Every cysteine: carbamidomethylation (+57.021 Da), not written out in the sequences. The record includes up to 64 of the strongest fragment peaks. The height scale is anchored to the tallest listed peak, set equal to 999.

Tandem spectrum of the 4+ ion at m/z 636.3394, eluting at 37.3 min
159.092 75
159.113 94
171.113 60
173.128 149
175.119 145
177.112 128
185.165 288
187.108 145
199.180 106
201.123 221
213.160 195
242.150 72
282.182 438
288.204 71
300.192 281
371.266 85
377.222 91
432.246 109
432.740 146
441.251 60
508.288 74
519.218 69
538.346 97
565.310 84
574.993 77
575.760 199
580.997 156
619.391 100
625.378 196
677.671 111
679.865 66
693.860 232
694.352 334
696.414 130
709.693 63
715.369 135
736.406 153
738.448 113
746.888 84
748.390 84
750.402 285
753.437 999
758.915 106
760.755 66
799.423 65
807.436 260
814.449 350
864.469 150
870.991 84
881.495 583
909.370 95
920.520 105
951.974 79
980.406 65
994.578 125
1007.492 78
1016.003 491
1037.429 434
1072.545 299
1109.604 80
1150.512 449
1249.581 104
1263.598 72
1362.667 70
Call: VSLVLGAGSRNESYDIQGASHLLR
Probability: 99%
Alternative assignments: n/a
PTMs: none
Chemical formula: C109H180N34O36
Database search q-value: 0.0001
Measured neutral mass: 2541.328 Da
Stretches of unproven order: V1-S2, G6-A7, G8-Y14, H21-L22
Annotation: 159.113 -> a2, 171.113 -> int LG, 173.128 -> int SL-CO, 175.119 -> y1, 185.165 -> int LV-CO, 187.108 -> b2, 201.123 -> int SL, 213.160 -> int LV, 242.150 -> int IQ, 282.182 -> b3-H2O, 288.204 -> y2, 300.192 -> b3, 377.222 -> y7²⁺, 432.246 -> y8-H2O²⁺, 432.740 -> y8-NH3²⁺, 441.251 -> y8²⁺, 538.346 -> y4, 625.378 -> y5, 677.671 -> y19³⁺, 696.414 -> y6, 715.369 -> y20³⁺, 736.406 -> y7-NH3, 748.390 -> y21³⁺, 753.437 -> y7, 864.469 -> y8-NH3, 881.495 -> y8, 951.974 -> y17²⁺, 994.578 -> y9, 1007.492 -> y19-NH3²⁺, 1016.003 -> y19²⁺, 1072.545 -> y20²⁺, 1109.604 -> y10

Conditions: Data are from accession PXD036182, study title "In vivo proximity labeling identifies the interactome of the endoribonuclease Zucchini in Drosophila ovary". The sample comes from Drosophila melanogaster. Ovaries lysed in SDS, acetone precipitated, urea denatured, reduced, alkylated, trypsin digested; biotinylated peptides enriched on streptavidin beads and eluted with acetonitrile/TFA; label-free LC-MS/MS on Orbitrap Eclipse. Experimental condition: material: ovary; genotype: transgenic Zucchini-TurboID; treatment: bait: Zucchini-TurboID; extract: streptavidin-enriched biotinylated peptides. Peptides were produced with trypsin as the protease. Acquisition details: instrument Orbitrap Eclipse, fragmentation HCD.